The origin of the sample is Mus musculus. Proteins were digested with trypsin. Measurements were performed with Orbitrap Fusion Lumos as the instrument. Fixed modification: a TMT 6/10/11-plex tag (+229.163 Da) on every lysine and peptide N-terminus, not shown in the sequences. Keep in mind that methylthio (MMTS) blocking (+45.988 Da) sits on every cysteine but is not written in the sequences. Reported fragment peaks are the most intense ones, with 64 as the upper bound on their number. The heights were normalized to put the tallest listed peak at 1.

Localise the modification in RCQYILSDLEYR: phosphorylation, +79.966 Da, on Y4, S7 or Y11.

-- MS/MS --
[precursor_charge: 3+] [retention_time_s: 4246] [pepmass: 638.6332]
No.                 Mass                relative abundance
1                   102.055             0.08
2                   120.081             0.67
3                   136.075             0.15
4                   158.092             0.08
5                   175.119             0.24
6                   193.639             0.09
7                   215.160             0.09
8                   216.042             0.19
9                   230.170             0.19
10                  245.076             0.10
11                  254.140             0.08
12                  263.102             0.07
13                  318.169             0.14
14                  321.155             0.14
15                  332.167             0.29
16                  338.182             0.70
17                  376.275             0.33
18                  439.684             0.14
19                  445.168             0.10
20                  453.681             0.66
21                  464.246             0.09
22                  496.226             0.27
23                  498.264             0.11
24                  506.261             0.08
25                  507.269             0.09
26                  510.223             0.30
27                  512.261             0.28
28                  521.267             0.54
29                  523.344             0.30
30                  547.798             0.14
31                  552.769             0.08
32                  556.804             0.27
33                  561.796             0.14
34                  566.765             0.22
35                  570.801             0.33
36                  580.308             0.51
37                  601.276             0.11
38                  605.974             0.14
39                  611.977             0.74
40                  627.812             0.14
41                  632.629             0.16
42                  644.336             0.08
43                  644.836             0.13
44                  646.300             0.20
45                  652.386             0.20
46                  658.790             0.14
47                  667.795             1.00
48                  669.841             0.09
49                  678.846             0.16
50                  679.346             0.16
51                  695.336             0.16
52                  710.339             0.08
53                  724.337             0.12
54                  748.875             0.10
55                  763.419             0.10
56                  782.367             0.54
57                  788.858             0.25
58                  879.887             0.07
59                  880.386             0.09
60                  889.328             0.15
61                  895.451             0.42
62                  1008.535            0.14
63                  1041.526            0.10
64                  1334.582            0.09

Site = Y4; peptide = RCQY(ph)ILSDLEYR. Take b(4)(2+) at 453.681, y(6) at 782.367 and y(7) at 895.451: this evidence fits Y4 and not S7. It is Y4, and not Y11, that fits y(2) at 338.182, b(4)(2+) at 453.681 and b(8)(2+) at 667.795.

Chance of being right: 99%
Annotated peaks: y(1) 175.119; y(2) 338.182; y(4) 580.308; y(5) 695.336; y(6) 782.367; y(7) 895.451; y(8) 1008.535; b(1)(2+) 193.639; b(3)(2+) 332.167; b(4)(2+) 453.681; b(5)(2+) 510.223; b(6)(2+) 566.765; b(8) 1334.582; b(8)(2+) 667.795; b(9)(2+) 724.337; b(10)(2+) 788.858; y(1)-NH3 158.092; y(2)-NH3 321.155; b(3)-NH3 646.300; b(4)-NH3 889.328; b(4)-NH3(2+) 445.168; b(7)-H2O(2+) 601.276; b(8)-H2O(2+) 658.790; a(2) 507.269; p-H3PO4(3+) 605.974; p-H2O(3+) 632.629; imm(E) 102.055; imm(Y) 136.075; imm(Y(ph)) 216.042; intact tag 230.170